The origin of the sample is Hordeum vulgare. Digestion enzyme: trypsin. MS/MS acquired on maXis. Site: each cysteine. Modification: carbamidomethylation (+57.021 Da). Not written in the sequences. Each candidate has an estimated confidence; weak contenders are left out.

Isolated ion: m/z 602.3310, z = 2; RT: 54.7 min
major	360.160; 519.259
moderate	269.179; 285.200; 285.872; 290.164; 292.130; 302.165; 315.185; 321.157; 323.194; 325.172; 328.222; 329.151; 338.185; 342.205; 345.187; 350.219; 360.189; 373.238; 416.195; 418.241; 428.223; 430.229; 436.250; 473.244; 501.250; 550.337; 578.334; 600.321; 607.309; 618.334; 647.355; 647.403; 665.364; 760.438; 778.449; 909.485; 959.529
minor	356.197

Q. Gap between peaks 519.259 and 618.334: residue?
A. The spacing comes out at 99.075. That corresponds to valine (V), residue mass 99.068.

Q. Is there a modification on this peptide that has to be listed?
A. No modifications to list.

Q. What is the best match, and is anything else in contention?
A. LMDLIVHSLY
Confidence: 0.99

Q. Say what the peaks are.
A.
m/z 338.185: int(HSL)
m/z 342.205: int(DLI)
m/z 350.219: int(IVH)
m/z 360.160: b3
m/z 473.244: b4
m/z 501.250: y4-H2O
m/z 519.259: y4
m/z 600.321: y5-H2O
m/z 618.334: y5
m/z 909.485: b8
m/z 959.529: y8

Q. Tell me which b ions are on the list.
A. b3, b4 and b8.

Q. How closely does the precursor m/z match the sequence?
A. The m/z calculates to 602.3257, so the error is +8.7 ppm.